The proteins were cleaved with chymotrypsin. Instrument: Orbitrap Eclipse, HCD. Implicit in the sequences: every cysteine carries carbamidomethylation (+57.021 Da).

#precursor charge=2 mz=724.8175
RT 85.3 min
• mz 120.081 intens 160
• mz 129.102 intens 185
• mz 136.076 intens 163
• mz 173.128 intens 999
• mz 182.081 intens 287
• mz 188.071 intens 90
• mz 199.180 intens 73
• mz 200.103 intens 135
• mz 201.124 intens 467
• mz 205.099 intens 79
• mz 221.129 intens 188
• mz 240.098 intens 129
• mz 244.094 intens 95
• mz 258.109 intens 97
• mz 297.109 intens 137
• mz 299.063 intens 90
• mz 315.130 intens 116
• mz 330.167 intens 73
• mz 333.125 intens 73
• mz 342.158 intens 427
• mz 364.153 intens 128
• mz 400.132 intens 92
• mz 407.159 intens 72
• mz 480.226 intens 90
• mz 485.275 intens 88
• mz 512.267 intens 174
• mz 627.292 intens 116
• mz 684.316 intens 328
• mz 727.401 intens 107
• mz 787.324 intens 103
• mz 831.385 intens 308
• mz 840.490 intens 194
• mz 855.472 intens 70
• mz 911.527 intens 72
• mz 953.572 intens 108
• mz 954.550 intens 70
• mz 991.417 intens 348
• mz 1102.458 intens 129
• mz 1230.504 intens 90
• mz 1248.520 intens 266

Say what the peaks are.
y(1) 205.099 | y(2) 342.158 | y(4) 512.267 | y(5) 627.292 | y(6) 684.316 | y(7) 831.385 | y(8) 991.417 | y(10) 1248.520 | b(2) 201.124 | b(3) 330.167 | y(9)-NH3 1102.458 | y(10)-H2O 1230.504 | a(2) 173.128 | internal EQ-H2O 240.098 | internal EQ 258.109 | immonium F 120.081

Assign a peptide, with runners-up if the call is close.
1. TVEQCFGDGLHW	very high, 99%

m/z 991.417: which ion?
Assignment for m/z 991.417: y(8), i.e. the last 8 residues (CFGDGLHW), charge 1+.